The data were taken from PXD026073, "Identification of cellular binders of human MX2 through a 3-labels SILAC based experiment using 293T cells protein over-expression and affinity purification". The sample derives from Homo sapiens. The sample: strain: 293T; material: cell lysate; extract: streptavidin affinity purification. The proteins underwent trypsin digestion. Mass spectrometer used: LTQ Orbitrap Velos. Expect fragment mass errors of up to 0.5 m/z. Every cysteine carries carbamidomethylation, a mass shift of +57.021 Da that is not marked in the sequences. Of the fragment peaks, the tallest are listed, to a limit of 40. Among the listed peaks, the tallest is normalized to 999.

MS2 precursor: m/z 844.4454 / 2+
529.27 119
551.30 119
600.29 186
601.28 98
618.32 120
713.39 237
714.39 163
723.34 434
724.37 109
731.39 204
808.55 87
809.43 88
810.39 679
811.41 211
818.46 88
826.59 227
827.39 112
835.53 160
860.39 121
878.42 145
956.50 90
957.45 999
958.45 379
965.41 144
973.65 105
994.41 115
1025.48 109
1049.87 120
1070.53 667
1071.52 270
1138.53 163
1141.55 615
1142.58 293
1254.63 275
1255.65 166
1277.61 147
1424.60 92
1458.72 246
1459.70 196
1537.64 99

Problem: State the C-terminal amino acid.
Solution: Lysine [K].

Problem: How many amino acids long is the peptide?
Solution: 16 amino acid residues.

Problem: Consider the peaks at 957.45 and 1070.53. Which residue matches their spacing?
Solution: The separation is 113.08, consistent with leucine or isoleucine (L/I) at residue mass 113.08.

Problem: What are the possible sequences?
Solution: {"TQGFLALFSGDTGEIK[Label:2H(4)]": "99%"}

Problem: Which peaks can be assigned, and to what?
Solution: b5-H2O 529.27, y5 551.30, b6-H2O 600.29, b6 618.32, b7-H2O 713.39, y7 723.34, y7+i 724.37, b7 731.39, y8 810.39, y8+i 811.41, precursor-H2O²⁺ 835.53, b8-H2O 860.39, b8 878.42, y9 957.45, y9+i 958.45, b9 965.41, y10 1070.53, y10+i 1071.52, y11 1141.55, y11+i 1142.58, y12 1254.63, y12+i 1255.65, b13-H2O 1277.61, b14 1424.60, y14 1458.72, y14+i 1459.70, b15 1537.64

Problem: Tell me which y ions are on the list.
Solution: y5, y7, y8, y9, y10, y11, y12 and y14.

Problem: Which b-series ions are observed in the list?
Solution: b6, b7, b8, b9, b14 and b15.